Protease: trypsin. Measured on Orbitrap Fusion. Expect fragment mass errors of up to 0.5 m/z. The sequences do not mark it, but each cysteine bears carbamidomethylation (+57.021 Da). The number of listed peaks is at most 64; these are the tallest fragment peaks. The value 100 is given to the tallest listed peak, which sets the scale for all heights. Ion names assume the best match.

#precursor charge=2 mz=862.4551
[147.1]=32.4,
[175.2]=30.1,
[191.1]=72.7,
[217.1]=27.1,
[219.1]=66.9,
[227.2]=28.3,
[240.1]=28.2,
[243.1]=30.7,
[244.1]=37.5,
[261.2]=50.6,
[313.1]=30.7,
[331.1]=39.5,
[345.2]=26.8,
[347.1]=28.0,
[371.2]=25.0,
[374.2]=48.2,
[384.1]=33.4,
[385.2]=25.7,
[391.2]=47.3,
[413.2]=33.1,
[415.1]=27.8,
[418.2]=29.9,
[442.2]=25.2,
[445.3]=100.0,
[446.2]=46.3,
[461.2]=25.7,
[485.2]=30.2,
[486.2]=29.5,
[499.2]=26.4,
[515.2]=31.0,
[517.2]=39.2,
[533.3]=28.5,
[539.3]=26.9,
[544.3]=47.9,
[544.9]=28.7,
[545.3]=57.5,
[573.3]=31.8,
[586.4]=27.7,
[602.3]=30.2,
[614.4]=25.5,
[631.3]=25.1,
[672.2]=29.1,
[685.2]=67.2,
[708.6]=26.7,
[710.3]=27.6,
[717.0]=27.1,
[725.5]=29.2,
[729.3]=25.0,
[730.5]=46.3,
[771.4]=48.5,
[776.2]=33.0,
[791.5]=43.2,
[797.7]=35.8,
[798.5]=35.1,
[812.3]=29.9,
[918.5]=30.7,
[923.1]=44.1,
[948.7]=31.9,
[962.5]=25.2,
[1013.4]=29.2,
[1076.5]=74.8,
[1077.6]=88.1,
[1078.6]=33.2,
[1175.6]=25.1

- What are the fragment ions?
  147.1 [y1], 191.1 [a2], 219.1 [b2], 243.1 [y2-H2O], 261.2 [y2], 347.1 [b4], 374.2 [y3], 445.3 [y4], 539.3 [y11^2+], 544.3 [y5], 771.4 [y8], 918.5 [y9], 1076.5 [y11], 1175.6 [y12]

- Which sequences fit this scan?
  AFAGDSVSAFGGIVALNK (99%)

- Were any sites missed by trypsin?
  None.